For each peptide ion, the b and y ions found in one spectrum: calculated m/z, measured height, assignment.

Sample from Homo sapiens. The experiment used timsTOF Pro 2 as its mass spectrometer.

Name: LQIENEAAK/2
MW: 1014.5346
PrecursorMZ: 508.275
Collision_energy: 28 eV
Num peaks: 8
218.150 19 y2
242.150 7 b2
418.230 16 y4
484.277 13 b4
532.273 40 y5
661.315 38 y6
774.399 100 y7
902.458 20 y8

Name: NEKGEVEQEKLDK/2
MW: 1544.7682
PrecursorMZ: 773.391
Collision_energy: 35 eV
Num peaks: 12
375.224 25 y3
632.361 66 y5
657.320 74 b6
760.420 100 y6
786.363 47 b7
889.463 27 y7
914.421 13 b8
988.531 51 y8
1043.464 12 b9
1171.559 12 b10
1174.595 13 y10
1302.690 42 y11

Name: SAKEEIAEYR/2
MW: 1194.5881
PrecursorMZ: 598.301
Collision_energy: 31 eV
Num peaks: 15
287.171 20 b3
338.182 24 y2
416.214 48 b4
467.225 32 y3
538.262 57 y4
545.257 45 b5
651.346 57 y5
658.341 62 b6
729.378 19 b7
780.389 88 y6
858.420 8 b8
909.431 100 y7
1021.484 18 b9
1037.526 36 y8
1108.563 8 y9

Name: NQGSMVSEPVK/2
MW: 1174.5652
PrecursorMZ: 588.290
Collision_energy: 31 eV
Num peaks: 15
243.109 17 b2
300.130 23 b3
343.234 42 y3
387.162 5 b4
472.277 22 y4
518.203 21 b5
559.309 30 y5
617.271 41 b6
658.377 38 y6
704.303 27 b7
789.417 58 y7
876.450 29 y8
930.399 38 b9
933.471 100 y9
1061.530 20 y10

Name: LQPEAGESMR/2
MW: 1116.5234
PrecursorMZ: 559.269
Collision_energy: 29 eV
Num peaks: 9
242.150 25 b2
339.203 40 b3
522.234 27 y4
579.255 58 y5
650.293 29 y6
725.346 18 b7
779.335 17 y7
876.388 100 y8
1004.447 9 y9

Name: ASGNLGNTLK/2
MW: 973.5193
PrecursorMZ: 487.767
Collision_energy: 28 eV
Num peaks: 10
330.141 38 b4
443.225 25 b5
475.287 30 y4
532.309 100 y5
645.393 71 y6
715.337 57 b8
759.436 31 y7
816.457 70 y8
828.421 22 b9
903.489 37 y9

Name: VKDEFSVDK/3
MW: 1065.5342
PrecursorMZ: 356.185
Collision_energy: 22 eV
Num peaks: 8
262.140 99 y2
343.198 61 b3
361.208 82 y3
448.240 82 y4
472.240 83 b4
484.240 100 y8^2
706.341 94 b6
839.378 27 y7

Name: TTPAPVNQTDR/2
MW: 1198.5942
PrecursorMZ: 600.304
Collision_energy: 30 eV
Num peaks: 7
519.252 19 y4
633.295 39 y5
681.357 20 b7
732.363 25 y6
829.416 100 y7
900.453 34 y8
997.506 48 y9

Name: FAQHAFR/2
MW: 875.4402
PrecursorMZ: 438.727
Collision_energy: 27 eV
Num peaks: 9
322.187 11 y2
347.171 9 b3
393.224 36 y3
484.230 6 b4
530.283 100 y4
555.267 2 b5
658.342 56 y5
702.336 6 b6
729.379 46 y6

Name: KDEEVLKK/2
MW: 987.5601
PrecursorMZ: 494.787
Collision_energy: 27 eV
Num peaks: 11
275.208 26 y2
373.172 17 b3
388.292 18 y3
487.360 27 y4
502.214 31 b4
601.283 27 b5
616.403 16 y5
714.367 19 b6
745.445 19 y6
842.462 24 b7
860.472 100 y7

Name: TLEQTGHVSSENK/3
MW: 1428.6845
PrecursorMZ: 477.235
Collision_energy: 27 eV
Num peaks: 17
261.156 34 y2
390.198 28 y3
429.209 47 y8^2
472.240 23 b4
477.230 26 y4
477.238 14 b9^2
479.733 6 y9^2
564.262 53 y5
585.275 18 b11^2
608.284 100 y11^2
642.297 43 b12^2
663.331 48 y6
664.826 35 y12^2
767.368 50 b7
800.390 25 y7
857.411 7 y8
958.459 36 y9